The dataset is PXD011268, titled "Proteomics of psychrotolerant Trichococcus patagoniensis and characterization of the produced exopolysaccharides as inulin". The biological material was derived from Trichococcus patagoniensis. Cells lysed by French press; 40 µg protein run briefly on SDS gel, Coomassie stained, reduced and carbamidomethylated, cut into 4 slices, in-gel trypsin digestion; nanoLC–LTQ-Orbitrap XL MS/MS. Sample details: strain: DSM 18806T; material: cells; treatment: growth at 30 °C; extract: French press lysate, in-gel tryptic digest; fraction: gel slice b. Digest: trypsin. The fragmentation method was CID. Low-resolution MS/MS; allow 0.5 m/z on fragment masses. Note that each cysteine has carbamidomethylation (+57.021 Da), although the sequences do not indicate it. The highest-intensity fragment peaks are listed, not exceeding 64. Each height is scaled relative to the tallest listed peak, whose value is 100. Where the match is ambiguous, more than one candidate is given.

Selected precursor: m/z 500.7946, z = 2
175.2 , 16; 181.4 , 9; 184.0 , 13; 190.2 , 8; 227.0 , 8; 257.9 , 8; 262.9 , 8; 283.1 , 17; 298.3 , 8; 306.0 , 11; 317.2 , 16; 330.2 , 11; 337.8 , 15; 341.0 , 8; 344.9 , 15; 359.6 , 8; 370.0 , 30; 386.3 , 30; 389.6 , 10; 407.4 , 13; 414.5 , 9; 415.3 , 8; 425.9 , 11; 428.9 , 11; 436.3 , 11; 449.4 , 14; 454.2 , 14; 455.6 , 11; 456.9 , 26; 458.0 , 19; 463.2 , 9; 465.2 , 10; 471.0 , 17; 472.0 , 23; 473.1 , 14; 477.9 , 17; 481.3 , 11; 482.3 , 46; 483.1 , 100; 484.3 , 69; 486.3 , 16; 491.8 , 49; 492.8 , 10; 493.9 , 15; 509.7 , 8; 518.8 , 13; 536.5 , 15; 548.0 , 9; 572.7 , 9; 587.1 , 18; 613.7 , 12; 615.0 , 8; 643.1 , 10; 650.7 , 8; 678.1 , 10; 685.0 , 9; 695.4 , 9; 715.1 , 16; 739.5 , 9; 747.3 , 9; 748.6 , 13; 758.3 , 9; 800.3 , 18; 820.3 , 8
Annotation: {"y3+": 344.9, "b4+": 428.9, "prec-H2O++": 491.8, "y7+": 800.3}
Shortlist: {"LSDLNLGLR": "90%"}
Error: +3.3 ppm
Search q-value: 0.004
Source protein: DNA-directed RNA polymerase subunit alpha (rpoA, A0A2T5IP77)
Location: 303-311
Neutral mass: 999.575 Da
Residues whose order the peaks leave open: L1-S2, D3-L4, N5-L6, G7-R9